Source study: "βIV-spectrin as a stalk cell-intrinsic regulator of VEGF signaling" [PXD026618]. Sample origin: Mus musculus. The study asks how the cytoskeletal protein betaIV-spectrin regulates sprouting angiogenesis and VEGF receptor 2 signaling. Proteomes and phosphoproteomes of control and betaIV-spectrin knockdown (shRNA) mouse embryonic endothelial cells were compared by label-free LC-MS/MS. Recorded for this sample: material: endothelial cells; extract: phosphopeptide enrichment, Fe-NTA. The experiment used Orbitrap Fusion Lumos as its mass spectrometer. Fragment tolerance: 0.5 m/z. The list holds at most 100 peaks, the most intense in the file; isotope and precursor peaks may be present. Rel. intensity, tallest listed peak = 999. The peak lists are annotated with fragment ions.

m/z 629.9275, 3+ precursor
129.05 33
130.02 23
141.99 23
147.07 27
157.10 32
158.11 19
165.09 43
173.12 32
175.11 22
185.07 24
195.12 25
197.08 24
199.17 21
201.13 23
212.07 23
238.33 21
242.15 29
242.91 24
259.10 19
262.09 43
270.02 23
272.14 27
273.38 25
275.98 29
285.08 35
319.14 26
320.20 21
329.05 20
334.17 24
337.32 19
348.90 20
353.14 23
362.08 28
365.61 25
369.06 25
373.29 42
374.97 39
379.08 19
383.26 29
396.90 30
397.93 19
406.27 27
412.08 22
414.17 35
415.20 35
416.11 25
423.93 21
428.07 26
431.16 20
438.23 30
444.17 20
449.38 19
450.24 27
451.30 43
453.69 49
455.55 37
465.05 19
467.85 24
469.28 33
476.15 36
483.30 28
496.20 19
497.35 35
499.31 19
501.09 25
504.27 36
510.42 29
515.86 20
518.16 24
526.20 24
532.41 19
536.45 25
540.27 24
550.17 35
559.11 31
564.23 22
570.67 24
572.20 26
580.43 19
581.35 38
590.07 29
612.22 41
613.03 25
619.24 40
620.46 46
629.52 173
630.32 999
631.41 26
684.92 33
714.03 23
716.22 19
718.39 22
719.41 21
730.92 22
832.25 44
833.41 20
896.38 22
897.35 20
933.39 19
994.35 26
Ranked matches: unknown